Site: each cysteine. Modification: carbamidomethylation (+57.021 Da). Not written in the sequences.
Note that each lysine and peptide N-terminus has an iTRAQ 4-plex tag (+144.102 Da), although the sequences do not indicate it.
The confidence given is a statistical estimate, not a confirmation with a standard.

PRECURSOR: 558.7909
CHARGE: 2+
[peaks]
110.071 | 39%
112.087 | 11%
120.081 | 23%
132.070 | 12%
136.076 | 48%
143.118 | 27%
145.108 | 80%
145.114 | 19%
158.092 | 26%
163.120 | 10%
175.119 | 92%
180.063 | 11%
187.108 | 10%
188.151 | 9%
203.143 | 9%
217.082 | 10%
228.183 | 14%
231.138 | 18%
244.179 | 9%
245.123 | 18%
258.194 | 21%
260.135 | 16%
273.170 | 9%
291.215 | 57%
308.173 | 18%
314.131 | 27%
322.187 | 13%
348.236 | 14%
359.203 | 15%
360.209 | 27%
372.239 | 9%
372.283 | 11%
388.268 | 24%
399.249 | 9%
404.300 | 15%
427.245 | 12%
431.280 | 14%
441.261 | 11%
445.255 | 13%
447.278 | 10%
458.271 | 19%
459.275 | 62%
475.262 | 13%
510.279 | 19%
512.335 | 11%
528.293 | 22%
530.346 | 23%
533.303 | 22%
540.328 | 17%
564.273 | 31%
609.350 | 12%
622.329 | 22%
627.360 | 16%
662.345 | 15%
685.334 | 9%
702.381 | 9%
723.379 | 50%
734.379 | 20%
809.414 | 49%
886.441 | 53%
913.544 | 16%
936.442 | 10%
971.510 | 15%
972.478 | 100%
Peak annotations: 175.119 -> y1 | 533.303 -> y5 | 662.345 -> y6 | 809.414 -> y7 | 308.173 -> b1 | 685.334 -> b4 | 158.092 -> y1-NH3 | 245.123 -> y2-NH3 | 427.245 -> a2 | 112.087 -> immonium R-NH3 | 120.081 -> immonium F | 136.076 -> immonium Y | 145.108 -> cleaved tag
Leading candidate: YFETAVSR
Confidence: secure, 99%
Modified residues: only the fixed ones | Molecular formula: C48[13C]3H77N12[15N]O15 | Mass error: -5.4 ppm | Cleavages seen: 5 of 7 | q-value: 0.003

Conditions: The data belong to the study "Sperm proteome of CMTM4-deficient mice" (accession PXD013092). The sample was taken from Mus musculus. The sample: material: sperm; itraq mix: Cmtm4 knockout and wild type. Protease for the digest: trypsin. Mass spectrometer used: Q Exactive.